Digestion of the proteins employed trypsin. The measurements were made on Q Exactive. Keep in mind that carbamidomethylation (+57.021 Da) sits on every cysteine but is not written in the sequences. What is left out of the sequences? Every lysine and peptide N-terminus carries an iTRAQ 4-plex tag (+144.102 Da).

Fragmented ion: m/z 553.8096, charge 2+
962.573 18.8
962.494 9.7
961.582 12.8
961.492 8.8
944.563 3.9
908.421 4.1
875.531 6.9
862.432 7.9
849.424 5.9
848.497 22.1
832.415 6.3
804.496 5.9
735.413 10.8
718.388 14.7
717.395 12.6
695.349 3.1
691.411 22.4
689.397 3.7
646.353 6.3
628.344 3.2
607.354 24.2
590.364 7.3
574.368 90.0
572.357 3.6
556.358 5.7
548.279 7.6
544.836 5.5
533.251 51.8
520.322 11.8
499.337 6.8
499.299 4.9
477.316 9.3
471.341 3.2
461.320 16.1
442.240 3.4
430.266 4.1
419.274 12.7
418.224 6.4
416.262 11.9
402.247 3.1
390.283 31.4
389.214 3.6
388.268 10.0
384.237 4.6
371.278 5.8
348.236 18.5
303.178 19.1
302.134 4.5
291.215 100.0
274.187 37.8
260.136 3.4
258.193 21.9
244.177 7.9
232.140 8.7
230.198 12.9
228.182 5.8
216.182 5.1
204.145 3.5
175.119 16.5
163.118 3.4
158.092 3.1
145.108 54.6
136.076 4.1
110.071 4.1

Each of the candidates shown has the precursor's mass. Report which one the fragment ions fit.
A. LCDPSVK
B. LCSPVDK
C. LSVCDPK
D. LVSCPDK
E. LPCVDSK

A, that is, LCDPSVK. Matching b and y ions: 9 for A, 5 for B, 4 for C, 3 for D and 3 for E.

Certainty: 98%
Annotation: 145.108 (tag ion) | 230.198 (a1) | 258.193 (b1) | 274.187 (y1-NH3) | 291.215 (y1) | 390.283 (y2) | 418.224 (b2) | 477.316 (y3) | 533.251 (b3) | 556.358 (y4-H2O) | 574.368 (y4) | 689.397 (y5) | 849.424 (y6)